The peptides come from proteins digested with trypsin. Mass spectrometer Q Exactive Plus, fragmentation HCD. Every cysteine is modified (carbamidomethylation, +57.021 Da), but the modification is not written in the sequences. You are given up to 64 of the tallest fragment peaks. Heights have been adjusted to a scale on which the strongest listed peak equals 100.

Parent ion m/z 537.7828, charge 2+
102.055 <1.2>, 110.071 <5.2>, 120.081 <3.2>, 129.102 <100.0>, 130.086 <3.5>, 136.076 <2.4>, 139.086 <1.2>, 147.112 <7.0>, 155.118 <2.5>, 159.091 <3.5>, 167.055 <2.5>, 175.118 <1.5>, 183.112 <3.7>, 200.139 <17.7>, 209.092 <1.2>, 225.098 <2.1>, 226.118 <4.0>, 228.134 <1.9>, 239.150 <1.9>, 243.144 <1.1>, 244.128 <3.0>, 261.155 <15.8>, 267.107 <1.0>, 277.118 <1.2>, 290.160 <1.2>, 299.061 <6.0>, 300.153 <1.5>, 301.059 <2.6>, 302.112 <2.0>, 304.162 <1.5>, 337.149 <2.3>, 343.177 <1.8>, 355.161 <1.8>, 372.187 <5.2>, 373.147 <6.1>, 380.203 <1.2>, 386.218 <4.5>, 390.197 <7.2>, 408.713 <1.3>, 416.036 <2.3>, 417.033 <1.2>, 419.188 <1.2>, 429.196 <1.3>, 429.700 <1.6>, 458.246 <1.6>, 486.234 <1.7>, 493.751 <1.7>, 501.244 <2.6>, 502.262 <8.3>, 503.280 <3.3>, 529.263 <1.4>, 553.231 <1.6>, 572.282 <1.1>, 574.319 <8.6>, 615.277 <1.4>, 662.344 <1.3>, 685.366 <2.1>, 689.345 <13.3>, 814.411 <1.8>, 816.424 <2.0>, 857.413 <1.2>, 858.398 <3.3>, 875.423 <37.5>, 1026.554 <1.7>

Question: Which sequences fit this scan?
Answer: AKWDAIENK
Certainty: 0.99

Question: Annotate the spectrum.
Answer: 102.055 immonium E, 129.102 y1-H2O, 130.086 y1-NH3, 147.112 y1, 159.091 immonium W, 183.112 b2-NH3, 200.139 b2, 243.144 y2-H2O, 244.128 y2-NH3, 261.155 y2, 300.153 internal-DAI, 302.112 internal-WD, 372.187 y3-H2O, 373.147 internal-WDA, 386.218 b3, 390.197 y3, 429.196 internal-DAIE, 429.700 y7-NH3++, 486.234 internal-WDAI, 493.751 y8-NH3++, 501.244 b4, 502.262 y8++, 503.280 y4, 529.263 parent-NH3++, 572.282 b5, 574.319 y5, 685.366 b6, 689.345 y6, 814.411 b7, 857.413 y7-H2O, 858.398 y7-NH3, 875.423 y7

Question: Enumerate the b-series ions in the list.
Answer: b2, b3, b4, b5, b6 and b7.

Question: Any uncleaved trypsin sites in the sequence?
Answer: 1 missed: after K2.

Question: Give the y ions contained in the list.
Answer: y1, y2, y3, y4, y5, y6, y7 and y8.